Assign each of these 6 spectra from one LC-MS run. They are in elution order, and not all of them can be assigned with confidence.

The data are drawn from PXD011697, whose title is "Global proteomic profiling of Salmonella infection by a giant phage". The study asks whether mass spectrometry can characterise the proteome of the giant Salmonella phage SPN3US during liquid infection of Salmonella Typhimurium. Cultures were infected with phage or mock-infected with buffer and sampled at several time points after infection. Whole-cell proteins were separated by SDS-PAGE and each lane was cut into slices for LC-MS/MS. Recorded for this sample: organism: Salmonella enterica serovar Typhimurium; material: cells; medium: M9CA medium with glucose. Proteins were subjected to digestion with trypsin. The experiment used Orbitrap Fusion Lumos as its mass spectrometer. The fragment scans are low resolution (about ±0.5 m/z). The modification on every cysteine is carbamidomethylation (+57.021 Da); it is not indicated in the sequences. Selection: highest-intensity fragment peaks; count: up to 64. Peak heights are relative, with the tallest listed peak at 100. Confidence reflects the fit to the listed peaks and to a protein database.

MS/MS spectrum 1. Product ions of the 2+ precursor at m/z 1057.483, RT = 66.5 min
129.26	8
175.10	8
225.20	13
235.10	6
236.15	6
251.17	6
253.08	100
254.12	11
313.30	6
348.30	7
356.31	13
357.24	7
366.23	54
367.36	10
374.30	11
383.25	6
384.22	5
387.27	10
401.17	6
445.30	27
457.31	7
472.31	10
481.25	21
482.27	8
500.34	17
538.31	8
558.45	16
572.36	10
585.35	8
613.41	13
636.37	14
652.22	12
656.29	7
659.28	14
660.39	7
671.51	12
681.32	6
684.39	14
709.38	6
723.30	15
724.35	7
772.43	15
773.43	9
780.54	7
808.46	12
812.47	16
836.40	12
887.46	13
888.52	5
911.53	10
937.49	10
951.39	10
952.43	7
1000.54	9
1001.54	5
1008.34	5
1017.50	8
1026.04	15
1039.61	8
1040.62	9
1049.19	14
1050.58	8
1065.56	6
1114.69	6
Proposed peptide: DHLN(+0.98)GNGVEIIDISPM(+15.99)GCR
Probability correct: 0.90
Other candidates: DHLNGN(+0.98)GVEIIDISPM(+15.99)GCR 0.05
Backbone bonds with an ion: 14 of 18
Measured neutral mass: 2112.951 Da
Peak annotations (best match): 175.10 -> y(1), 636.37 -> y(5), 723.30 -> y(6), 836.40 -> y(7), 951.39 -> y(8), 253.08 -> b(2), 366.23 -> b(3), 481.25 -> b(4), 538.31 -> b(5), 652.22 -> b(6), 709.38 -> b(7), 808.46 -> b(8), 937.49 -> b(9), 1050.58 -> b(10), 235.10 -> b(2)-H2O, 348.30 -> b(3)-H2O, 225.20 -> a(2), 681.32 -> a(7), 367.36 -> b(3) 13C, 482.27 -> b(4) 13C, 724.35 -> y(6) 13C, 952.43 -> y(8) 13C

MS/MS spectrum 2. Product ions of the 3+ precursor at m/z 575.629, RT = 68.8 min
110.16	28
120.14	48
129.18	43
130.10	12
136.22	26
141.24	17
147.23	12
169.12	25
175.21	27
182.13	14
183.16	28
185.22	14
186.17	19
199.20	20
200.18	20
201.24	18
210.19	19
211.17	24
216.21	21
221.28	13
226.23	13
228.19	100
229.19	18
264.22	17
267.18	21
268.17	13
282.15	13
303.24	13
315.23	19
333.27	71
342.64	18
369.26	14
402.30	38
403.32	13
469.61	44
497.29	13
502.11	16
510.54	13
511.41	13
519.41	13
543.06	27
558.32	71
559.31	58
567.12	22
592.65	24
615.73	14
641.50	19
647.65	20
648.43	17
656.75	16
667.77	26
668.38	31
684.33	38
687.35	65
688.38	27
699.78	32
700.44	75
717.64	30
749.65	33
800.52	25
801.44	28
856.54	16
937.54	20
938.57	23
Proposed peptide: (+42.01)-ANVSQVM(+15.99)HIIGDVAGR
Probability correct: 0.75
Other candidates: anything else 0.25
Measured neutral mass: 1723.865 Da
Peak annotations: 175.21 -> y(1), 303.24 -> y(3), 402.30 -> y(4), 687.35 -> y(7), 800.52 -> y(8), 937.54 -> y(9), 469.61 -> y(9)++, 543.06 -> y(10)++, 592.65 -> y(11)++, 699.78 -> y(13)++, 749.65 -> y(14)++, 228.19 -> b(2), 641.50 -> b(6), 211.17 -> b(2)-NH3, 200.18 -> a(2), 110.16 -> imm H, 403.32 -> y(4) 13C, 688.38 -> y(7) 13C

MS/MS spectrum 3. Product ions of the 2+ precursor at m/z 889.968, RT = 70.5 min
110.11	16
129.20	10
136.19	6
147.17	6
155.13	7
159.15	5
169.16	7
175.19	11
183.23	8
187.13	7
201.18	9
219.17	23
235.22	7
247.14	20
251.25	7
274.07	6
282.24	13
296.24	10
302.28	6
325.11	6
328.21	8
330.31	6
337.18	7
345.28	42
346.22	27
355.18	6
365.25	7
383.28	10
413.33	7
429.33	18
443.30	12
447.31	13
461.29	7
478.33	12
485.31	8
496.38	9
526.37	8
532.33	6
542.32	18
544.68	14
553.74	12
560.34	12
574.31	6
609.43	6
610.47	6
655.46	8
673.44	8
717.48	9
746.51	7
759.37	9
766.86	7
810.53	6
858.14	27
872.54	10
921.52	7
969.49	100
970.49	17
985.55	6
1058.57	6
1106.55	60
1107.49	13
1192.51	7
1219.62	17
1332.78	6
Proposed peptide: M(+15.99)VVTLIHPIAMD(-18.01)DGLR
Probability correct: 0.65
Other candidates: M(+15.99)VVTLIHPIAMDD(-18.01)GLR 0.25; anything else 0.10
Measured neutral mass: 1777.921 Da
Peak annotations (best match): 175.19 -> y(1), 345.28 -> y(3), 759.37 -> y(7), 872.54 -> y(8), 969.49 -> y(9), 485.31 -> y(9)++, 1106.55 -> y(10), 553.74 -> y(10)++, 1219.62 -> y(11), 1332.78 -> y(12), 717.48 -> y(13)++, 766.86 -> y(14)++, 247.14 -> b(2), 346.22 -> b(3), 447.31 -> b(4), 560.34 -> b(5), 673.44 -> b(6), 810.53 -> b(7), 443.30 -> y(4)-NH3, 429.33 -> b(4)-H2O, 542.32 -> b(5)-H2O, 655.46 -> b(6)-H2O, 219.17 -> a(2), 532.33 -> a(5), 110.11 -> imm H, 970.49 -> y(9) 13C, 1107.49 -> y(10) 13C

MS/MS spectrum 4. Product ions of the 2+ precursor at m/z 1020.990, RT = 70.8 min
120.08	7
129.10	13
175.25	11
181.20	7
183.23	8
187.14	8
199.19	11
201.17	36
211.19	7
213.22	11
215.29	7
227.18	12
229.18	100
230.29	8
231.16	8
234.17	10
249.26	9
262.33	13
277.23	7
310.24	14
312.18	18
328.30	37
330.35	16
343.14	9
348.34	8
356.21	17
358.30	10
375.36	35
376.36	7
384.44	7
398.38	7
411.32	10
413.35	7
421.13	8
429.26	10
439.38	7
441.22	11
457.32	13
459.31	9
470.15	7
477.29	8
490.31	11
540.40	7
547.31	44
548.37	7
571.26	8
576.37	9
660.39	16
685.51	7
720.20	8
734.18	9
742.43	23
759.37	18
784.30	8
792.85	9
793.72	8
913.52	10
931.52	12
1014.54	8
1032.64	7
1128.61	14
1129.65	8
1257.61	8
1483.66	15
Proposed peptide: VEVETPEENT(-18.01)GDVIGDLSR
Probability correct: 0.55
Other candidates: VEVETPEENTGD(-18.01)VIGDLSR 0.25; VEVETPEE(-18.01)NTGDVIGDLSR 0.05; anything else 0.15
Measured neutral mass: 2039.965 Da
Peak annotations (best match): 175.25 -> y(1), 262.33 -> y(2), 375.36 -> y(3), 490.31 -> y(4), 547.31 -> y(5), 660.39 -> y(6), 759.37 -> y(7), 931.52 -> y(9), 1014.54 -> y(10), 1128.61 -> y(11), 1257.61 -> y(12), 1483.66 -> y(14), 792.85 -> y(15)++, 229.18 -> b(2), 328.30 -> b(3), 457.32 -> b(4), 358.30 -> y(3)-NH3, 211.19 -> b(2)-H2O, 310.24 -> b(3)-H2O, 439.38 -> b(4)-H2O, 540.40 -> b(5)-H2O, 201.17 -> a(2), 429.26 -> a(4), 742.43 -> y(7)-NH3 or y(14)++, 913.52 -> b(8) or y(9)-H2O, 376.36 -> y(3) 13C, 548.37 -> y(5) 13C, 1129.65 -> y(11) 13C

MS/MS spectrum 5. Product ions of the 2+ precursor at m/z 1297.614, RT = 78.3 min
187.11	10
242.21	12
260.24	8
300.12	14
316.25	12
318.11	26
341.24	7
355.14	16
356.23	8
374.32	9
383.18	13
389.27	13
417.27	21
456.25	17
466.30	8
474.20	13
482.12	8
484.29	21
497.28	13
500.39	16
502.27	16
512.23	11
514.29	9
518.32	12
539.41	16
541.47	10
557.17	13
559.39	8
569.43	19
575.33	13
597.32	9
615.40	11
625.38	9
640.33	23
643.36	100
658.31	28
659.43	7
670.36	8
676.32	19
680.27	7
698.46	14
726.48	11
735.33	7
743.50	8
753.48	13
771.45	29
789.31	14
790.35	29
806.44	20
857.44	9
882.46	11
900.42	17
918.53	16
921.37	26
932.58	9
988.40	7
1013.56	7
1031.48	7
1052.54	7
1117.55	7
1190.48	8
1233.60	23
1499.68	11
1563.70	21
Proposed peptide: TTDVTGTIELPEGVEM(+31.99)VM(+15.99)PGDNIK
Probability correct: 0.80
Other candidates: anything else 0.20
Measured neutral mass: 2593.213 Da
Peak annotations: 260.24 -> y(2), 374.32 -> y(3), 643.36 -> y(6), 790.35 -> y(7), 1052.54 -> y(9), 1563.70 -> y(14), 318.11 -> b(3), 417.27 -> b(4), 518.32 -> b(5), 575.33 -> b(6), 676.32 -> b(7), 789.31 -> b(8), 918.53 -> b(9), 1031.48 -> b(10), 242.21 -> y(2)-H2O, 625.38 -> y(6)-H2O, 300.12 -> b(3)-H2O, 557.17 -> b(6)-H2O, 658.31 -> b(7)-H2O, 771.45 -> b(8)-H2O, 900.42 -> b(9)-H2O, 1013.56 -> b(10)-H2O, 389.27 -> a(4), 659.43 -> b(7)-H2O 13C

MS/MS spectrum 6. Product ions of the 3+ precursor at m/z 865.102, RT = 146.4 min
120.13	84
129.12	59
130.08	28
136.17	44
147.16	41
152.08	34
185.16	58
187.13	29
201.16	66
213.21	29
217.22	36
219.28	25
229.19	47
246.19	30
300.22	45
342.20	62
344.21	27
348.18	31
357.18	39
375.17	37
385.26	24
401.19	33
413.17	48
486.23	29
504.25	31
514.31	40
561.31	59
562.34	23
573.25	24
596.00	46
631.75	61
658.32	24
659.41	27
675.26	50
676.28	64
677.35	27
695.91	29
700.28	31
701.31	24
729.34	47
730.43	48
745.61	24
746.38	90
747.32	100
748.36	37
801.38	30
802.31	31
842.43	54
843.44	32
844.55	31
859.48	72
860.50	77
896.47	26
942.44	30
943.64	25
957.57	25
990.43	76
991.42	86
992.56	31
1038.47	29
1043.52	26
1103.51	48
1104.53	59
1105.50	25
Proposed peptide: LDIATGETIEFAEVLMIAN(+0.98)GEEVK
Probability correct: 0.85
Other candidates: anything else 0.15
Backbone bonds with an ion: 19 of 23
Measured neutral mass: 2592.284 Da
Peak annotations: 147.16 -> y(1), 246.19 -> y(2), 375.17 -> y(3), 504.25 -> y(4), 561.31 -> y(5), 676.28 -> y(6), 747.32 -> y(7), 860.50 -> y(8), 991.42 -> y(9), 1104.53 -> y(10), 229.19 -> b(2), 342.20 -> b(3), 413.17 -> b(4), 514.31 -> b(5), 700.28 -> b(7), 801.38 -> b(8), 1043.52 -> b(10), 631.75 -> b(12)++, 695.91 -> b(13)++, 745.61 -> b(14)++, 802.31 -> b(15)++, 129.12 -> y(1)-H2O, 896.47 -> b(9)-H2O, 201.16 -> a(2), 385.26 -> a(4), 486.23 -> y(4)-H2O or a(5), 120.13 -> imm F, 562.34 -> y(5) 13C, 677.35 -> y(6) 13C, 748.36 -> y(7) 13C, 992.56 -> y(9) 13C, 1105.50 -> y(10) 13C